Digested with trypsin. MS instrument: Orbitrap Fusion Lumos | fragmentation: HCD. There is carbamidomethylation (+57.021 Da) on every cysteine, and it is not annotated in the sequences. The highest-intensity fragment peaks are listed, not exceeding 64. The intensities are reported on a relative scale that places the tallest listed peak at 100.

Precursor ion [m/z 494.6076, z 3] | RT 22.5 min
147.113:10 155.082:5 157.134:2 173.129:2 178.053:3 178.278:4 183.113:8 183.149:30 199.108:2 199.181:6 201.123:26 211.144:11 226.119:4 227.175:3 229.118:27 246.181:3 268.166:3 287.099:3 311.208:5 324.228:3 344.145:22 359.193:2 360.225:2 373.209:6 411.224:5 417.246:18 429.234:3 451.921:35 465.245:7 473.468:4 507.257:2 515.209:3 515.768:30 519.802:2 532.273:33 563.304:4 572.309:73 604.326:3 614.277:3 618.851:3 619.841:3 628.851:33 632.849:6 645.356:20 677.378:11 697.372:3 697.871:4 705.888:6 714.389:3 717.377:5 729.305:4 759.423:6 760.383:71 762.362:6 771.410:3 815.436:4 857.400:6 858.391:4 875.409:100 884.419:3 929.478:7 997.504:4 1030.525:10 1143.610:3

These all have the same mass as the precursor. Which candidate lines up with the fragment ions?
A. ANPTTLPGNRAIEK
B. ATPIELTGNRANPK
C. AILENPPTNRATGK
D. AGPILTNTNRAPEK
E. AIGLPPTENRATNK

Answer: D
How many b and y ions match? 2 for A, 3 for B, 2 for C, 14 for D and 4 for E.

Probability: 0.99
Annotation:
147.11,y1
226.12,b3
268.17,internal GPI
324.23,internal PIL
373.21,y3
451.92,y12³⁺
465.25,y8²⁺
507.26,y9-NH3²⁺
515.77,y9²⁺
563.30,y10-H2O²⁺
572.31,y10²⁺
619.84,y11-H2O²⁺
628.85,y11²⁺
677.38,y12²⁺
705.89,y13²⁺
714.39,y6
815.44,y7
929.48,y8
1030.53,y9
1143.61,y10
Likely co-fragmented peptide: IDDIDGNVK, 2+, precursor 494.75. Ions: b2 229.12, y2 246.18, b3 344.15, y3 360.23, y4 417.25, y5 532.27, y6 645.36, y7 760.38, y8 875.41